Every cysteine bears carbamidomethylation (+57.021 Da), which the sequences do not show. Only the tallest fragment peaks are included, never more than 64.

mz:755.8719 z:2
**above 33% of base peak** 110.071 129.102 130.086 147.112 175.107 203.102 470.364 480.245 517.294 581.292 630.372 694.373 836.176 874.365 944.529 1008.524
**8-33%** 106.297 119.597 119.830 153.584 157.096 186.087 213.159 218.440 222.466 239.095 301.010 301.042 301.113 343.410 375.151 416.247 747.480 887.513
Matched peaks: 129.102: y1-H2O; 130.086: y1-NH3; 147.112: y1; 175.107: a2; 203.102: b2; 301.113: internal GDQ; 375.151: b4; 416.247: y4-CH4SO; 480.245: y4; 517.294: y5-CH4SO; 581.292: y5; 694.373: y6; 887.513: y9-CH4SO; 944.529: y10-CH4SO; 1008.524: y10
Possible peptides:
  TTGDQGSGILTSM(+15.99)VK - confident, 99%
Chemical formula: C61H107N17O25S
Theoretical neutral mass: 1509.7345 Da
Taxon: Nitrospira moscoviensis
Neutral mass: 1509.729 Da
Residues the ladder does not order: G3-D4, G6-I9, S12-V14

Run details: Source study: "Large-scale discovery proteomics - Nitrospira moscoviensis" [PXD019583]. Organism: Nitrospira moscoviensis. Sample conditions: run type: fraction series; strain: M-1; genome: NZ_CP011801.1; material: cells; medium: NOB mineral salts medium with nitrite; setting: membrane bioreactor, steady state; extract: soluble protein fraction, high pH reversed-phase fractionated; fraction: high pH fraction 4. Protease: trypsin. For these measurements the instrument was Q Exactive.